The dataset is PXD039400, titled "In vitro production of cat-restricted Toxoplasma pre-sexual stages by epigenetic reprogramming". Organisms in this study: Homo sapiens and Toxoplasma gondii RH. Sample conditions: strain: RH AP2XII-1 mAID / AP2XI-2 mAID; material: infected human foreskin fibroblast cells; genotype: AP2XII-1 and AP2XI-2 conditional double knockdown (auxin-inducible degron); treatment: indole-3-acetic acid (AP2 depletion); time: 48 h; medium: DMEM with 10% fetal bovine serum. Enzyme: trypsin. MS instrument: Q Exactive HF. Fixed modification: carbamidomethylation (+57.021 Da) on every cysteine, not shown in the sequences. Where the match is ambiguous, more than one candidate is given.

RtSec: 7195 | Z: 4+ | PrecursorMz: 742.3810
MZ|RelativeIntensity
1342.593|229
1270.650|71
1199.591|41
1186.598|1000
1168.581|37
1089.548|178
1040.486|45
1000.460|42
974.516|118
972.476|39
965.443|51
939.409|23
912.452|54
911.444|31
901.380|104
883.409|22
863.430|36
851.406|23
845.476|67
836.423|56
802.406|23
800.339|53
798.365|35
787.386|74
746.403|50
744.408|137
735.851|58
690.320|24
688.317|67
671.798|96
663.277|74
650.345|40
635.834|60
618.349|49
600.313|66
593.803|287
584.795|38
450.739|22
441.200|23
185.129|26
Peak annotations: 185.129 -> b2, 450.739 -> b8++, 600.313 -> b11++, 635.834 -> b12++, 663.277 -> y6, 671.798 -> y12++, 688.317 -> b6, 735.851 -> y13++, 787.386 -> b7, 800.339 -> y7, 901.380 -> y8, 1000.460 -> y9, 1270.650 -> b12, 1342.593 -> y12
Top candidate: ALNDHHVLLEGALLKPNMVTHGSDCPK
Posterior probability: 90%
Modifications: only the fixed ones | Calculated mass: 2965.4902 Da | Precursor error: +1.6 ppm | Explained intensity: 29% | Backbone bonds with an ion: 12 of 26 | Observed mass: 2965.495 Da | Order taken from the database: A1-L2, N3-H6, L9-G11, P16-M18, G22-K27